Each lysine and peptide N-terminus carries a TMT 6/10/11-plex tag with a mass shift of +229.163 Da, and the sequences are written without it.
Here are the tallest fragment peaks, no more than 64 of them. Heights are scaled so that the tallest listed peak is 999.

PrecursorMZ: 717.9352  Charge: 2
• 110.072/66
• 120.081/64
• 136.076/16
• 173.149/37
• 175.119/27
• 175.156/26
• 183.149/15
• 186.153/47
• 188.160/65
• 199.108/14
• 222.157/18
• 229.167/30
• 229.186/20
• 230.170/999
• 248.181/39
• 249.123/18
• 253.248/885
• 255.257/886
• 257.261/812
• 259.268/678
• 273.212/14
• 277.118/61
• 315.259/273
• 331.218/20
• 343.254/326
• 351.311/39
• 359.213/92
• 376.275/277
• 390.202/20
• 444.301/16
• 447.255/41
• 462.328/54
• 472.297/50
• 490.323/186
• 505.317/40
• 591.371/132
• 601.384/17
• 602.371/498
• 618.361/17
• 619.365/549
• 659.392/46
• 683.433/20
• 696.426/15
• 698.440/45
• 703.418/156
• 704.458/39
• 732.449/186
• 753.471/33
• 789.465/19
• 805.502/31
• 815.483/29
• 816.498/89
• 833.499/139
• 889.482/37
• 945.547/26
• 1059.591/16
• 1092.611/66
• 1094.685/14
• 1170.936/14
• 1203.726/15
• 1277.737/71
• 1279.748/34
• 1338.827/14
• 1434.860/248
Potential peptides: {"LFEITPEK": "99%"}
Modified residues: only the fixed ones; Chemical formula: C62[13C]8H113N11[15N]2O18; Backbone bonds with an ion: 7 of 7; Measured neutral mass: 1433.856 Da; Order taken from the database: none
Fragment ions: 120.081 immonium F, 230.170 cleaved tag, 315.259 a1, 343.254 b1, 376.275 y1, 390.202 int FEI, 462.328 a2, 490.323 b2, 505.317 y2, 591.371 a3, 602.371 y3, 619.365 b3, 703.418 y4, 704.458 a4, 732.449 b4, 805.502 a5, 815.483 b5-H2O, 816.498 y5, 833.499 b5, 945.547 y6, 1059.591 b7, 1092.611 y7, 1434.860 p

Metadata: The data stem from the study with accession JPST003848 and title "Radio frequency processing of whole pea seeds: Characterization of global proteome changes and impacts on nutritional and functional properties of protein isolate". Species of origin: Lathyrus oleraceus subsp. oleraceus. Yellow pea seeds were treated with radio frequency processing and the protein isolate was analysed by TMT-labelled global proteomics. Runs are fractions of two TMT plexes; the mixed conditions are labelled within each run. Recorded for this sample: material: seed protein isolate. For digestion, trypsin was used. The measurements were made on Q Exactive.